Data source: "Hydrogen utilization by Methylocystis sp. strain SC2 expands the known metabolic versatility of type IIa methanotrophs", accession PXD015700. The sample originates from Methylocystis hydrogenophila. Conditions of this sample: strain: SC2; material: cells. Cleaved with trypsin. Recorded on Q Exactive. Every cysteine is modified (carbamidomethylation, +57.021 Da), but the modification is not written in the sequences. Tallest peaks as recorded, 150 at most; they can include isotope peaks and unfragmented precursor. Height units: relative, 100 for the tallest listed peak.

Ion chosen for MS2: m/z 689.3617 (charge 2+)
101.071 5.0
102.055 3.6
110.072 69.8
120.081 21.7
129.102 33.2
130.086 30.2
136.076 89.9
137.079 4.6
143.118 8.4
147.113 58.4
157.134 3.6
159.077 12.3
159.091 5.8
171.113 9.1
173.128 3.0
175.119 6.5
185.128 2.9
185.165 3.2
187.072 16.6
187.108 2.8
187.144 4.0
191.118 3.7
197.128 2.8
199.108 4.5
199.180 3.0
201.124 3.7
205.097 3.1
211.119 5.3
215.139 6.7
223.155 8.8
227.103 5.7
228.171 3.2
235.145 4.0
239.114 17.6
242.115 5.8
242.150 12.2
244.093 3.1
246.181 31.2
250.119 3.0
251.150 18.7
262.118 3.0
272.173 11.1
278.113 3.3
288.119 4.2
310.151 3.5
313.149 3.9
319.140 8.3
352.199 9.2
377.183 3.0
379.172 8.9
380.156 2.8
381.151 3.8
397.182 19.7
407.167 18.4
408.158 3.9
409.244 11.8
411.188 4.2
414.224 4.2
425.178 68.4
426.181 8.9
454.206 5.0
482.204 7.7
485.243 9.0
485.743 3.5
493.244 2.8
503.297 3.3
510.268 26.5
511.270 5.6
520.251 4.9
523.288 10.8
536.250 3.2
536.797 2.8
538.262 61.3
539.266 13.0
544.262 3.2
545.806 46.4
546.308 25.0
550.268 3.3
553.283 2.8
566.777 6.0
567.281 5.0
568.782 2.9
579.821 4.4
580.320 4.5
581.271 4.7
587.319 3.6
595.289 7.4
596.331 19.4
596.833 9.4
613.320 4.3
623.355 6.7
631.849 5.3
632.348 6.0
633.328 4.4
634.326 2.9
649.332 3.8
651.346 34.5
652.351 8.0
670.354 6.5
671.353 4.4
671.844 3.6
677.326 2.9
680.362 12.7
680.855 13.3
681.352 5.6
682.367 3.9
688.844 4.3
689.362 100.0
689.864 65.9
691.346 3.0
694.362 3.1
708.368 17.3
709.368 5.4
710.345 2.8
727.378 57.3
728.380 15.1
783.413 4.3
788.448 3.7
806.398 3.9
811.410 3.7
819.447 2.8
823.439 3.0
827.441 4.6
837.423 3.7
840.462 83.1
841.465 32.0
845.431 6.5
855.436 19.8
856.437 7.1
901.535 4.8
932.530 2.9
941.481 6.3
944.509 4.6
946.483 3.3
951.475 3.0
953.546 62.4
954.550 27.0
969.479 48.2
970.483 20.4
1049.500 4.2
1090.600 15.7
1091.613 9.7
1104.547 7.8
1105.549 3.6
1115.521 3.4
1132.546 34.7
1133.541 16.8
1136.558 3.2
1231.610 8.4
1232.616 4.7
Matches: no reliable match
Measured neutral mass: 1376.709 Da